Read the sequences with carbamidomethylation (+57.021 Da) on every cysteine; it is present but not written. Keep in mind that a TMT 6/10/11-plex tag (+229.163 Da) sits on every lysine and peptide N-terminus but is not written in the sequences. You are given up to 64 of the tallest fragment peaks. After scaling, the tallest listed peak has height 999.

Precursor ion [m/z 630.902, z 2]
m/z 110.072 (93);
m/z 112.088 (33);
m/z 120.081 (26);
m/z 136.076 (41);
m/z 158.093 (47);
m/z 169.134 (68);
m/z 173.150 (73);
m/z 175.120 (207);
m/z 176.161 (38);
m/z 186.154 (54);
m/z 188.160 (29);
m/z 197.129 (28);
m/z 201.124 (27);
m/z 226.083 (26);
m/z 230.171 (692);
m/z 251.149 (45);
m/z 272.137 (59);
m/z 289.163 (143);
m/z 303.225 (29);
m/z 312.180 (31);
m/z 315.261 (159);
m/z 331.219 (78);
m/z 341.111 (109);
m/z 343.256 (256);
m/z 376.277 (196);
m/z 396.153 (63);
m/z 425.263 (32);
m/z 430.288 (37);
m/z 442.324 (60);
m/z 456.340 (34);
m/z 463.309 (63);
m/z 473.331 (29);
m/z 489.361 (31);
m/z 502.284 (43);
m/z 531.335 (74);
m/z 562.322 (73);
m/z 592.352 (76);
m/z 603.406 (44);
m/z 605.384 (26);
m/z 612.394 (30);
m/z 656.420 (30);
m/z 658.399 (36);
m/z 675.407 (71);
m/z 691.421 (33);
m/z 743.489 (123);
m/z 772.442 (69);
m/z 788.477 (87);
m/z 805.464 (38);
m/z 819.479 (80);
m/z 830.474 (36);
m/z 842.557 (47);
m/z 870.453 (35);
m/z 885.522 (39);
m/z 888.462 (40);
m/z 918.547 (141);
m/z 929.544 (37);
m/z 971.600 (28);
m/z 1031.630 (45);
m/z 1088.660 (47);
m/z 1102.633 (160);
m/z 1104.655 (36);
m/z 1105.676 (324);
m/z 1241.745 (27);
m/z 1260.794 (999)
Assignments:
intact tag 230.17
a1 315.26
b1 343.26
y1 376.28
y2-NH3 430.29
b2 456.34
y4 605.38
b4 656.42
y6 805.46
b7 885.52
y7 918.55
p 1260.79
Best candidate: IIAEASAK
How sure: 0.95
Next best: n/a
Modified residues: only the fixed ones; Formula: C51[13C]8H103N11[15N]2O16; Explained intensity: 45%; Backbone bonds with an ion: 4 of 7; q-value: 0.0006; Organism: Cupriavidus necator; Observed mass: 1259.789 Da

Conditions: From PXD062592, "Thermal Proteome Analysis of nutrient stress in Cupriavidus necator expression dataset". Sample organism: Cupriavidus necator H16. The study examines how Cupriavidus necator H16 responds to nitrogen limitation, which induces PHA bioplastic production. Cells were grown 48 h in minimal gluconate medium with full or limited ammonium. They were compared by expression proteomics and by TMT-labelled thermal proteome profiling of intact cells across a heat gradient. Experimental condition: strain: H16; material: cells. Digestion of the proteins employed trypsin. Instrument: Q Exactive. Peaks come from MaxQuant's processed lists, in which most multiply charged fragments are given as 1+.